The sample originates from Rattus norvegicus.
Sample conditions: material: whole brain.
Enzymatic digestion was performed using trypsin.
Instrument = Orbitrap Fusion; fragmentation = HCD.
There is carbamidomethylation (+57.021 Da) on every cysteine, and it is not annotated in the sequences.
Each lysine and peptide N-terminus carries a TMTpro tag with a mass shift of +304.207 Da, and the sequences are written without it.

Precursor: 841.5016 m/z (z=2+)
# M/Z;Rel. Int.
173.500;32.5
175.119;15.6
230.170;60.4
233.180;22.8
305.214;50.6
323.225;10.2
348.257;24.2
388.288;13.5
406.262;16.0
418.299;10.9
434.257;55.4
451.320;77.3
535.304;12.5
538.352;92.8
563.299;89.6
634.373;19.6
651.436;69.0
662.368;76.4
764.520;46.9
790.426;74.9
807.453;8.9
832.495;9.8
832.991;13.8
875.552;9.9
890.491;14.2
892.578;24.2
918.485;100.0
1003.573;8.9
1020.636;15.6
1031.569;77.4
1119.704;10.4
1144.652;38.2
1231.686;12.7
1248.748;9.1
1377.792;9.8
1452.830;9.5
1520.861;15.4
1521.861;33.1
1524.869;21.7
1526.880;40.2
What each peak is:
y1 +K: 451.32
y2 +S: 538.35
y3 +L: 651.44
y4 +L: 764.52
y5 +Q: 892.58
y6 +Q: 1020.64
y7 +V: 1119.70
y8 +E: 1248.75
b1 +E: 434.26
b2 +E: 563.30
b3 +V: 662.37
b4 +Q: 790.43
b5 +Q: 918.49
b6 +L: 1031.57
b7 +L: 1144.65
b8 +S: 1231.69
y5-NH3: 875.55
a1: 406.26
a2: 535.30
a3: 634.37
a5: 890.49
a6: 1003.57
precursor-H2O++: 832.50
precursor-NH3++: 832.99
intact tag: 305.21
Peptide call: EEVQQLLSK (confident, 99%)
PTMs: only the fixed ones
Chemical formula: C62[13C]14H130N14[15N]4O23
Theoretical neutral mass: 1680.9907 Da
Explained intensity: 76%
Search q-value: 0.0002
Observed mass: 1680.989 Da
Stretches of unproven order: none